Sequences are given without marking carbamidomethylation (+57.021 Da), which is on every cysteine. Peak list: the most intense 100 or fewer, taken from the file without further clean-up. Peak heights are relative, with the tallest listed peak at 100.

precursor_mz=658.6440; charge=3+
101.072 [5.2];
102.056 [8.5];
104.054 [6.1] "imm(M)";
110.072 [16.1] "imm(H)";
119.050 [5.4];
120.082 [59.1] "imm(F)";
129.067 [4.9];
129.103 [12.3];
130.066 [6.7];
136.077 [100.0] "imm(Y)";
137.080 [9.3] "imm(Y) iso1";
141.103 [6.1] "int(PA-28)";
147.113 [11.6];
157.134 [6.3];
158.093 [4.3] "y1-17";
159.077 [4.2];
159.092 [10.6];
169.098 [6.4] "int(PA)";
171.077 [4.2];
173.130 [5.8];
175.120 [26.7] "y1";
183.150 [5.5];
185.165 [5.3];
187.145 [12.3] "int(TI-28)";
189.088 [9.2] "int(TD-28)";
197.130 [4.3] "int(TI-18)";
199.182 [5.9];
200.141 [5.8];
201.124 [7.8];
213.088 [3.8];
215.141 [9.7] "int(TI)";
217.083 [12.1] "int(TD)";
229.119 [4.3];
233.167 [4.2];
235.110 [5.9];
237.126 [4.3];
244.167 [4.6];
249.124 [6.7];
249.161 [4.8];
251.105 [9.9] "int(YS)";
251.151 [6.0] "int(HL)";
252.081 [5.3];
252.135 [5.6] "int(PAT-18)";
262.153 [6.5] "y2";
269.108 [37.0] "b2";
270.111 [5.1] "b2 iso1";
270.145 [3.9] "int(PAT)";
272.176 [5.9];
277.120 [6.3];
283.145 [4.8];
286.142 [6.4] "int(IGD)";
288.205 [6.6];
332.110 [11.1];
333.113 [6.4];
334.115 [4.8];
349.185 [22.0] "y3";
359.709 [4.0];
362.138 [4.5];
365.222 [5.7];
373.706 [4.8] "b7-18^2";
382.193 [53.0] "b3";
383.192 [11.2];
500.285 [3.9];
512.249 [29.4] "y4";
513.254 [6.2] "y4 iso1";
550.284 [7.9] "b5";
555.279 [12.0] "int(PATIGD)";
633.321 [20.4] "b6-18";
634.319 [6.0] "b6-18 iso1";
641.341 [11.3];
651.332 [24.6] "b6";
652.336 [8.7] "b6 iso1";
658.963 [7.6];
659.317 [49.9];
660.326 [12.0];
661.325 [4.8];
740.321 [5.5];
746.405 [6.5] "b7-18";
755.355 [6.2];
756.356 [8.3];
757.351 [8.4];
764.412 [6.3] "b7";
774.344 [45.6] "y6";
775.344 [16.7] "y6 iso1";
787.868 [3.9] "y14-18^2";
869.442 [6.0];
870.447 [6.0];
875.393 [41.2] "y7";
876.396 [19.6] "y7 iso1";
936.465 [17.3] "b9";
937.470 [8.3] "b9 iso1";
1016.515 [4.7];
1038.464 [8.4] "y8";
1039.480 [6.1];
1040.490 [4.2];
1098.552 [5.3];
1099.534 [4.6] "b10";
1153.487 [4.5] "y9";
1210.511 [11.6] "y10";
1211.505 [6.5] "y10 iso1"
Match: MHLPATIGDYTDFYSSR
Posterior probability: 0.99
Mods: none | Theoretical neutral mass: 1972.8989 Da | Mass error: +5.7 ppm | Intensity explained: 67% | Bonds covered: 13 of 16 | From protein: Fumarylacetoacetase (FAH, P16930) | Residues: 115-131 | Order taken from the database: M1-H2, P4-A5, D12-F13

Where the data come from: Sample origin: Homo sapiens. For these spectra the fragmentation method was HCD.